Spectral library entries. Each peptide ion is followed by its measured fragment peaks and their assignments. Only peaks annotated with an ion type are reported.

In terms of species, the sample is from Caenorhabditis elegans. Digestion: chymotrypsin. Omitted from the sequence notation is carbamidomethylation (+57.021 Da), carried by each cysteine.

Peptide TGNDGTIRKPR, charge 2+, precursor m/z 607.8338
BEGIN PEAKS
    pk 131.08 3 a2
    pk 157.11 4 y1-H2O
    pk 159.08 6 b2
    pk 175.12 12 y1
    pk 226.15 5 int. KP
    pk 255.11 3 b3-H2O
    pk 272.17 13 y2
    pk 273.12 3 b3
    pk 388.15 3 b4
    pk 400.27 7 y3
    pk 405.75 13 y7-NH3^2
    pk 463.27 3 y8-NH3^2
    pk 471.78 3 y8^2
    pk 539.34 6 y4-NH3
    pk 548.80 3 y10-NH3^2
    pk 598.83 19 p-H2O^2
    pk 652.43 4 y5-NH3
    pk 810.50 7 y7-NH3
    pk 815.41 3 b8
    pk 827.52 100 y7
    pk 925.52 6 y8-NH3
    pk 943.50 6 b9
    pk 1039.56 6 y9-NH3
    pk 1040.55 3 b10
END PEAKS
Confidence in the match: confident, 99%

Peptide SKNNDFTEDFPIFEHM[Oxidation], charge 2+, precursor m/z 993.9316
BEGIN PEAKS
    pk 166.05 9 y1
    pk 216.13 41 b2
    pk 239.11 83 y2-CH4SO
    pk 285.10 16 y2-H2O
    pk 303.11 100 y2
    pk 312.17 13 b3-H2O
    pk 330.18 36 b3
    pk 344.12 31 int. NND
    pk 346.13 13 int. TED
    pk 358.21 10 int. FPI
    pk 368.16 25 y3-CH4SO
    pk 414.14 29 y3-H2O
    pk 414.18 32 int. FEH
    pk 432.16 18 y3
    pk 444.22 13 b4
    pk 487.26 15 int. PIFE
    pk 491.19 11 int. NNDF
    pk 493.19 10 int. DFTE
    pk 515.23 39 y4-CH4SO
    pk 542.22 13 b5-NH3
    pk 559.25 29 b5
    pk 579.22 33 y4
    pk 624.32 32 int. PIFEH
    pk 725.36 74 y6-CH4SO
    pk 789.36 58 y6
    pk 872.43 32 y7-CH4SO
    pk 919.39 13 b8-NH3
    pk 936.43 31 y7
    pk 987.46 17 y8-CH4SO
    pk 1116.50 12 y9-CH4SO
    pk 1170.50 12 a10
    pk 1180.50 17 y9
    pk 1198.51 20 b10
    pk 1217.55 22 y10-CH4SO
    pk 1281.55 18 y10
    pk 1364.63 24 y11-CH4SO
END PEAKS
Confidence in the match: confident, 99%

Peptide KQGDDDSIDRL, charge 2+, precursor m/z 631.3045
BEGIN PEAKS
    pk 132.10 7 y1
    pk 239.15 15 b2-H2O
    pk 257.16 8 b2
    pk 271.18 7 y2-NH3
    pk 288.20 31 y2
    pk 403.23 9 y3
    pk 429.21 3 b4
    pk 516.31 4 y4
    pk 603.35 47 y5
    pk 659.26 4 b6
    pk 718.37 29 y6
    pk 833.40 28 y7
    pk 948.43 10 y8
    pk 974.41 3 b9
    pk 987.44 4 y9-H2O
    pk 1005.45 100 y9
    pk 1113.48 5 b10-NH3
    pk 1115.50 28 y10-H2O
    pk 1116.48 40 y10-NH3
    pk 1133.51 38 y10
END PEAKS
Confidence in the match: confident, 99%

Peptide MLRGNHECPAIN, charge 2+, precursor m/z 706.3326
BEGIN PEAKS
    pk 133.04 2 C(cam) immonium
    pk 133.06 4 y1
    pk 141.10 4 int. PA-CO
    pk 169.10 14 int. PA
    pk 217.14 2 a2
    pk 229.12 2 y2-NH3
    pk 246.15 7 y2
    pk 258.09 3 int. CP
    pk 282.18 5 int. PAI
    pk 290.08 3 int. EC
    pk 329.13 15 int. CPA
    pk 397.21 4 y4-NH3
    pk 401.23 2 b3
    pk 414.24 9 y4
    pk 442.21 2 int. CPAI
    pk 458.17 1 int. ECPA
    pk 544.30 2 a5
    pk 572.30 6 b5
    pk 640.31 2 b11^2
    pk 681.36 20 a6
    pk 691.35 2 b6-H2O
    pk 692.33 3 b6-NH3
    pk 697.82 1 p-NH3^2
    pk 709.36 29 b6
    pk 810.41 17 a7
    pk 820.39 4 b7-H2O
    pk 821.38 4 b7-NH3
    pk 838.40 54 b7
    pk 970.44 41 a8
    pk 980.42 6 b8-H2O
    pk 981.40 2 b8-NH3
    pk 998.43 100 b8
    pk 1067.49 4 a9
    pk 1078.46 2 b9-NH3
    pk 1095.48 23 b9
    pk 1138.53 22 a10
    pk 1166.52 43 b10
END PEAKS
Confidence in the match: confident, 99%

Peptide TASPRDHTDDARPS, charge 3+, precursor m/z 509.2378
BEGIN PEAKS
    pk 145.10 78 a2
    pk 173.09 45 b2
    pk 203.10 25 y2
    pk 228.15 9 int. AR
    pk 254.16 4 int. PR
    pk 343.17 5 int. DAR
    pk 359.20 5 y3
    pk 412.23 6 y4-H2O
    pk 430.24 100 y4
    pk 456.22 11 int. SPRD
    pk 527.26 7 y5-H2O
    pk 545.27 46 y5
    pk 628.30 11 b6
    pk 660.30 37 y6
    pk 722.32 6 int. PRDHTD
    pk 737.37 16 a7
    pk 761.34 25 y7
    pk 765.36 13 b7
    pk 880.39 7 y8-H2O
    pk 898.40 13 y8
    pk 995.42 20 y9-H2O
    pk 1013.43 8 y9
    pk 1151.52 12 y10-H2O
    pk 1169.53 5 y10
    pk 1248.57 22 y11-H2O
    pk 1266.59 45 y11
    pk 1335.61 35 y12-H2O
    pk 1353.62 91 y12
    pk 1406.64 18 y13-H2O
    pk 1424.65 50 y13
END PEAKS
Confidence in the match: confident, 99%